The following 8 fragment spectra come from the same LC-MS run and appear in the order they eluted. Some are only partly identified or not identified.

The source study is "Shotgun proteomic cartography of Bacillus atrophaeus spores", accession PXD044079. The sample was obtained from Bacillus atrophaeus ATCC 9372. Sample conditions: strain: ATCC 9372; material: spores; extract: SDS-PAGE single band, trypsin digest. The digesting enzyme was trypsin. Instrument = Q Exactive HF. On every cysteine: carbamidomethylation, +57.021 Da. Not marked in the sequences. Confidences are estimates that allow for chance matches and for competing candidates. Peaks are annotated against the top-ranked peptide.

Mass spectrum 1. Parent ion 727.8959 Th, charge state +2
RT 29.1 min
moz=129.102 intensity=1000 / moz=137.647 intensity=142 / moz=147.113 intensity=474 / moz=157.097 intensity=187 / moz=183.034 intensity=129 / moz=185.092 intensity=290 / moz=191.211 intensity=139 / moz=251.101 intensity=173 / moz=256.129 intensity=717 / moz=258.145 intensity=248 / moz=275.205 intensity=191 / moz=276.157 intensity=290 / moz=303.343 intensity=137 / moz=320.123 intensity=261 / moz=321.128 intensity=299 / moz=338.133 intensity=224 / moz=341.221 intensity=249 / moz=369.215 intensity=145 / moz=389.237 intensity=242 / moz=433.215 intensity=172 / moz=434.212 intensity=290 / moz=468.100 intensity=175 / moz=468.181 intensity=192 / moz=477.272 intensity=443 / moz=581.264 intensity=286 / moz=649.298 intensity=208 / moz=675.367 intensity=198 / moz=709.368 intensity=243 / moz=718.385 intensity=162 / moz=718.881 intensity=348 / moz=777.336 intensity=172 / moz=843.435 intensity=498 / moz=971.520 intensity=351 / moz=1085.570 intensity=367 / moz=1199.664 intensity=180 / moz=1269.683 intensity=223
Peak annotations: 129.102 y1-H2O, 256.129 b3, 843.435 y7, 147.113 y1, 1085.570 y9, 971.520 y8, 718.881 parent-NH3^2, 185.092 b2, 341.221 a4, 1269.683 y11, 675.367 y12-NH3^2, 275.205 y2, 157.097 a2, 718.385 parent-H2O^2, 369.215 b4
Match: SPALNKGYNSFKK via the M+1 peak, 0.99
PTMs: none
Calculated monoisotopic mass: 1452.7725 Da
Taxon: Bacillus atrophaeus

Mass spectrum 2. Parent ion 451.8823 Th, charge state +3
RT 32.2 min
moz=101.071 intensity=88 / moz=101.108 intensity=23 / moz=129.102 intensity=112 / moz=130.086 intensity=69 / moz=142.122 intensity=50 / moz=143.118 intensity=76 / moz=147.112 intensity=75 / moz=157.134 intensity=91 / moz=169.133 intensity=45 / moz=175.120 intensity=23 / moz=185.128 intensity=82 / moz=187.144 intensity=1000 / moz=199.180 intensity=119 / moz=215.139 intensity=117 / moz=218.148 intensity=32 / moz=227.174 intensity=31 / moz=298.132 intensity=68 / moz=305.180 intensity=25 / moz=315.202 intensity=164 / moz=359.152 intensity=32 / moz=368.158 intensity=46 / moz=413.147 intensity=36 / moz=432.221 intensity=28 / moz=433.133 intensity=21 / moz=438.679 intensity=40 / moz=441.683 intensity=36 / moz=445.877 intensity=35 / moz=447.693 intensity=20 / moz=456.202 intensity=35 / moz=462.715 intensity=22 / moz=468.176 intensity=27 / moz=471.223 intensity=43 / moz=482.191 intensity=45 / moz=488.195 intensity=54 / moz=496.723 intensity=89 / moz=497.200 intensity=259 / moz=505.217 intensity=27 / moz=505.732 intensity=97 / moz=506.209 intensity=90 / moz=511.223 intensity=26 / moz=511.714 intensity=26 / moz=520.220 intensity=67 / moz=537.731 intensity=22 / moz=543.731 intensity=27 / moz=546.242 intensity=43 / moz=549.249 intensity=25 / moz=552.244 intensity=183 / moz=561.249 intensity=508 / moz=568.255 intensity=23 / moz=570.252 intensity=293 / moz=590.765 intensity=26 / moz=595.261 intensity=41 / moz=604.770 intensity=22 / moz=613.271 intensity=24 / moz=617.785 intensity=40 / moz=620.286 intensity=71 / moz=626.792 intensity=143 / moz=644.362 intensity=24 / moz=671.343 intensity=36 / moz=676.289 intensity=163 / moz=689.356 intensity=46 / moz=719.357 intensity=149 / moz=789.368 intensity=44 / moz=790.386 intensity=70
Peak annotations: 187.144 a2, 561.249 y10-H2O^2, 570.252 y10^2, 315.202 y3, 626.792 y11^2, 215.139 b2, 129.102 y1-H2O, 505.732 y9^2, 496.723 y9-H2O^2, 147.112 y1, 130.086 y1-NH3, 520.220 b9^2, 368.158 y6-H2O^2, 595.261 b11-H2O^2, 617.785 y11-H2O^2, 456.202 y8^2, 445.877 parent-H2O^3, 218.148 y2, 468.176 y4, 101.108 imm K
Match: TIEVSAERDPAK, carrying a calcium ion in place of two protons (+37.947 Da) at an undetermined site, 0.90
Taxon: Bacillus atrophaeus

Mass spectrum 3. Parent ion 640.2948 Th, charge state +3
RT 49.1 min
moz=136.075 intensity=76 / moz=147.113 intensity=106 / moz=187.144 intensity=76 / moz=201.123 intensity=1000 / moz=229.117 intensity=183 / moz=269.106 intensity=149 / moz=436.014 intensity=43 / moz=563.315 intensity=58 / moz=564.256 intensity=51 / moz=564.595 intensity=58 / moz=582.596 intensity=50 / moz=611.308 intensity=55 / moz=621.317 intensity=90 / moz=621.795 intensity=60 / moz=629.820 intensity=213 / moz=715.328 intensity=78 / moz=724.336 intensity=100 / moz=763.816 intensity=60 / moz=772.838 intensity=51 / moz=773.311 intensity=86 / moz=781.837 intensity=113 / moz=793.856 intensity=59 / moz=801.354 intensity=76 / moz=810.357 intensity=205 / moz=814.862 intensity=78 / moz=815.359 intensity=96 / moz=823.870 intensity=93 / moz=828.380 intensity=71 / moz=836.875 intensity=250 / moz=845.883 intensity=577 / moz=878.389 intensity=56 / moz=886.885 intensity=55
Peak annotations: 201.123 a2, 845.883 y15^2, 836.875 y15-H2O^2, 810.357 y14^2, 229.117 b2, 147.113 y1, 724.336 y12^2, 715.328 y12-H2O^2, 801.354 y14-H2O^2, 564.595 y15^3 isotope, 886.885 b16^2, 564.256 y15^3
Match: DIAGDENKAEFKEVTSK, carrying a calcium ion in place of two protons (+37.947 Da) at an undetermined site, 0.40

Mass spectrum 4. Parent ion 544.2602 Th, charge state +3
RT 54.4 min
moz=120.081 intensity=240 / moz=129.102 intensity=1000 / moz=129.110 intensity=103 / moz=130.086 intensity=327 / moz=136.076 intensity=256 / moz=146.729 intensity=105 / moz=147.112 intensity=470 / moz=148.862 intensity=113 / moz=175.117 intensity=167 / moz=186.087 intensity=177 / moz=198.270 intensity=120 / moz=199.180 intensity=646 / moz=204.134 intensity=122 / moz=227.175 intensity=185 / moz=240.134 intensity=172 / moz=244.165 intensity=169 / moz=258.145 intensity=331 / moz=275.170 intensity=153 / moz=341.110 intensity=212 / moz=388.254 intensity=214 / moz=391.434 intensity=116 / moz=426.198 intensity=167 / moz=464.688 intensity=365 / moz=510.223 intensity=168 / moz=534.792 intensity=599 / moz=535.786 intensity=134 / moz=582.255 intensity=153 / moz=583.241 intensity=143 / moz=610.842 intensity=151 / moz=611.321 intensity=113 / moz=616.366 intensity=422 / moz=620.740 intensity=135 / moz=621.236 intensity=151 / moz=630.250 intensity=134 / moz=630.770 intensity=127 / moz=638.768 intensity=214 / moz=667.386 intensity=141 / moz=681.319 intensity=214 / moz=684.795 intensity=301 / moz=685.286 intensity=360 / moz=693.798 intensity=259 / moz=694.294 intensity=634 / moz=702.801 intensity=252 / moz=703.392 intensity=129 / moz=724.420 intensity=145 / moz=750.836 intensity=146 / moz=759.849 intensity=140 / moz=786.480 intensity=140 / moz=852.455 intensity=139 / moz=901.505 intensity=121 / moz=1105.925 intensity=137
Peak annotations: 129.102 y1-H2O, 199.180 a2, 694.294 y12-NH3^2, 147.112 y1, 258.145 y2-H2O, 130.086 y1-NH3, 693.798 y12-H2O^2, 136.076 imm Y, 702.801 y12^2, 638.768 y11^2, 227.175 b2, 510.223 y8^2, 750.836 y13-NH3^2, 630.250 y11-NH3^2, 703.392 y6
Match: LIQAADYDVEKAEK plus a calcium ion in place of two protons (+37.947 Da), site not determined, 0.40

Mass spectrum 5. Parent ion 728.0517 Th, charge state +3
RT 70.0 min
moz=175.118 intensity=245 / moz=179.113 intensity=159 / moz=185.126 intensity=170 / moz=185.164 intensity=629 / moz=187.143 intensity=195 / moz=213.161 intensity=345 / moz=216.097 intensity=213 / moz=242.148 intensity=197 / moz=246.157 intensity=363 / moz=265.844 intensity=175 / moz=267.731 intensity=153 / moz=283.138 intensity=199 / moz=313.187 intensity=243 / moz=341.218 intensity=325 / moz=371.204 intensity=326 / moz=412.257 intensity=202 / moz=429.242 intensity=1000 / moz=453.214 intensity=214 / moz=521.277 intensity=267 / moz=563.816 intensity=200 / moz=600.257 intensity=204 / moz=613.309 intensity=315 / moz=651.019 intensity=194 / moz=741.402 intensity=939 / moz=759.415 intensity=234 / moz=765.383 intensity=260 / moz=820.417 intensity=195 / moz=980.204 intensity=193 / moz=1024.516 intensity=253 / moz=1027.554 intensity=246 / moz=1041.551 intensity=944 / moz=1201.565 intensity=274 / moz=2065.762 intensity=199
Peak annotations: 429.242 y4, 1041.551 y9, 185.164 a2, 213.161 b2, 341.218 b3, 613.309 int PANW(ox)K, 1201.565 y10, 521.277 y9^2, 765.383 y14^2, 1024.516 y9-NH3, 313.187 int LQA, 759.415 y6, 216.097 int TGG, 412.257 b4, 283.138 int PAN, 242.148 int LQ, 820.417 y15-H2O^2, 185.126 int AL
Match: VLQALQTGGLCPANW(ox)KPGQK, 0.40

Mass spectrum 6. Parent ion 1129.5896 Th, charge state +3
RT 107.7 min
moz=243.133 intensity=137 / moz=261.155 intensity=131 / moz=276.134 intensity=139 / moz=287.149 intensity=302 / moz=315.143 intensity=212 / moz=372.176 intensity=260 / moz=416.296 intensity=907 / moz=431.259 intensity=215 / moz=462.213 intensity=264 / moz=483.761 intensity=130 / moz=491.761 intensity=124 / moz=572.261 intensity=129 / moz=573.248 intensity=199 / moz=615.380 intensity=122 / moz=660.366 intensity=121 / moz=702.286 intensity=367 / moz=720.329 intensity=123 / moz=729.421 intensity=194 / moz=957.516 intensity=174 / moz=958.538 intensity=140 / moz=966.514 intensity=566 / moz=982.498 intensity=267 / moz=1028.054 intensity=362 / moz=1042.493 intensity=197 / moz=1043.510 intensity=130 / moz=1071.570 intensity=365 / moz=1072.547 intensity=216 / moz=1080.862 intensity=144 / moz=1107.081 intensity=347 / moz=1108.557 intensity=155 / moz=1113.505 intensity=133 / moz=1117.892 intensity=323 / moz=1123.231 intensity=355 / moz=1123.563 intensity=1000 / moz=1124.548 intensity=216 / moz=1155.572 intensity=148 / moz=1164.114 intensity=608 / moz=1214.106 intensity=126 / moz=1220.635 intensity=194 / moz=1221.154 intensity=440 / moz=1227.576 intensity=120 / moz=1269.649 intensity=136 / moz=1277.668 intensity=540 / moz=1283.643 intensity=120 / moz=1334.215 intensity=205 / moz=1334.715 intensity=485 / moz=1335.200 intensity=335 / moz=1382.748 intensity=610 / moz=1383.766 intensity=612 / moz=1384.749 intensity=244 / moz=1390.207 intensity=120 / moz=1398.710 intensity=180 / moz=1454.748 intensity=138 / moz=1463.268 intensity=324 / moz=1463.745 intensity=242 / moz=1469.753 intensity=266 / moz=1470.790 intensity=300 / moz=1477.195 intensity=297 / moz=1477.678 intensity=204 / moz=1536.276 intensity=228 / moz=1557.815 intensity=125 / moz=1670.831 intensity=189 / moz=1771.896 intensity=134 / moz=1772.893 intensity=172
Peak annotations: 1123.563 parent-NH3^3, 416.296 y3, 1164.114 y21^2, 1277.668 y23^2, 1334.715 y24^2 isotope, 702.286 b5-NH3, 1071.570 y19^2, 1028.054 y18^2, 1123.231 parent-H2O^3, 1107.081 y20^2, 287.149 a2, 1477.195 b26-NH3^2, 462.213 b3, 1536.276 y27^2, 315.143 b2, 1334.215 y24^2, 573.248 b4-NH3, 1042.493 b8-NH3, 1220.635 y22^2, 1398.710 y25^2, 1155.572 b9-H2O, 276.134 int FQ, 243.133 int EL, 572.261 b4-H2O, 660.366 y5, 1390.207 y25-NH3^2, 1227.576 b10-NH3
Match: QWFQELNLNASPYGTIHSAIALRDEDLRK via the M+1 peak, 0.90
PTMs: none
Calculated monoisotopic mass: 3384.7215 Da
Taxon: Bacillus atrophaeus

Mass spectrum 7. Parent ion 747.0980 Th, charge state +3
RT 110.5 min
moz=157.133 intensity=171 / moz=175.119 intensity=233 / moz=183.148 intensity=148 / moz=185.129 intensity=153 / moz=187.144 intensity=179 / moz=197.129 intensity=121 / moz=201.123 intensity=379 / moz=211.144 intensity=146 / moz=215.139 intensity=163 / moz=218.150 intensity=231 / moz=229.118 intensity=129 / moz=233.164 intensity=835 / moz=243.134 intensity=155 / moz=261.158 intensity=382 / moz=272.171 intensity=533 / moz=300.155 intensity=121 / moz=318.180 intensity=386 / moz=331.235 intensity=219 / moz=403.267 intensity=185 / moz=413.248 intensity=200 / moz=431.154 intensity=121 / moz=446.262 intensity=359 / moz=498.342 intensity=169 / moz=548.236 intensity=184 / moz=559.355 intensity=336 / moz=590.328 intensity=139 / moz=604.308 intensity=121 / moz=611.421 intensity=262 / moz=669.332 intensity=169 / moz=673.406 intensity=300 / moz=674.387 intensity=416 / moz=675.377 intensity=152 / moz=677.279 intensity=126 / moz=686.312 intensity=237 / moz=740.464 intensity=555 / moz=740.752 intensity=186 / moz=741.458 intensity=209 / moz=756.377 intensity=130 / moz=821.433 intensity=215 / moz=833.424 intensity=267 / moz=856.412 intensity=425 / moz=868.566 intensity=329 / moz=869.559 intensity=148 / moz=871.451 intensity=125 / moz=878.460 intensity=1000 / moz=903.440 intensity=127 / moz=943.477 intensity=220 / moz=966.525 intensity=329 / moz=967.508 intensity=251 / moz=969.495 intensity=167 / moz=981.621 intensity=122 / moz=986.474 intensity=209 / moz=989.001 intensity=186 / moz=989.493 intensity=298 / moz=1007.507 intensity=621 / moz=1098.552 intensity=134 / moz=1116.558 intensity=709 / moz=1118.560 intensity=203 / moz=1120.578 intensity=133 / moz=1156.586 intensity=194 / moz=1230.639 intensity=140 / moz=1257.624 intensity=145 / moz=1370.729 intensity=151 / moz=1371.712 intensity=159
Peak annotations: 740.464 y6, 272.171 y2, 868.566 y7, 611.421 y5, 175.119 y1, 986.474 b10, 1156.586 b12, 740.752 parent-H2O^3, 498.342 y4, 1370.729 b14, 1257.624 b13
Match: GGASLLRDESVATLKELLIPR via the M+1 peak, 0.90
PTMs: none
Calculated monoisotopic mass: 2237.2743 Da
Taxon: Bacillus atrophaeus

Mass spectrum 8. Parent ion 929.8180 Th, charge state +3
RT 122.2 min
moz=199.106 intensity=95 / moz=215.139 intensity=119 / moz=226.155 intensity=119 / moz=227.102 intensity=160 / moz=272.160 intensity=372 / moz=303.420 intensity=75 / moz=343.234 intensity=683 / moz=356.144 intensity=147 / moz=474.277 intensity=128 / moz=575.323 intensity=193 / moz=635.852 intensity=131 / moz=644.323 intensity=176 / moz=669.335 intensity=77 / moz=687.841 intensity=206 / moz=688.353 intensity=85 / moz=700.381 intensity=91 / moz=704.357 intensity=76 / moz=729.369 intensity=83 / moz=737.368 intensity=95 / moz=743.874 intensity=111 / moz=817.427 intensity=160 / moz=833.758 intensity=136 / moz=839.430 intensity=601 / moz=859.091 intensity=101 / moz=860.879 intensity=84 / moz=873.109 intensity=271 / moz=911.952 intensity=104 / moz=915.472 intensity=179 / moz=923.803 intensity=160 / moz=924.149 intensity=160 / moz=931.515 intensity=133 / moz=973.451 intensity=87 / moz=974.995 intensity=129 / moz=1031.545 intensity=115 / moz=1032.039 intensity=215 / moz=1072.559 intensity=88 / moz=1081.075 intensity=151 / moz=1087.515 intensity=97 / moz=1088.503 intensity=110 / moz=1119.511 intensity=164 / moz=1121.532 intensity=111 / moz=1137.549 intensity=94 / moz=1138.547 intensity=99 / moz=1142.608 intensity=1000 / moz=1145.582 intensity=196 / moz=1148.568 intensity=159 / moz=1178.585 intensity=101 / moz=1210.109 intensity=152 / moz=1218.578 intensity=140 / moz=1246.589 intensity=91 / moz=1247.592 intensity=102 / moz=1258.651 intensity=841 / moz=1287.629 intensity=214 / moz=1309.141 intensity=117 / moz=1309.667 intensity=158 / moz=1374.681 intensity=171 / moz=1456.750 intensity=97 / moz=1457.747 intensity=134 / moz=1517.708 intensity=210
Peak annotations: 1142.608 y10, 1258.651 y22^2, 343.234 y3, 839.430 y22^3, 272.160 b3, 873.109 y23^3, 1032.039 y18^2 isotope, 1517.708 b14, 1145.582 y20^2, 575.323 y5, 1119.511 b10, 227.102 int PE, 924.149 parent-NH3^3, 923.803 parent-H2O^3, 1148.568 b21-H2O^2, 1210.109 y21^2, 1081.075 y19^2, 356.144 int PEE, 1218.578 b11, 1457.747 y13 isotope, 635.852 y11^2, 974.995 y17^2, 474.277 y4, 215.139 int LT, 226.155 int KP, 1031.545 y18^2, 1456.750 y13, 199.106 int TP, 700.381 y12^2, 1072.559 y19-NH3^2, 704.357 y6
Match: GLTPEEVLEEVLGEKPDILETMPVK + a sodium ion in place of a proton (+21.982 Da) (site open), 0.90
Taxon: Bacillus atrophaeus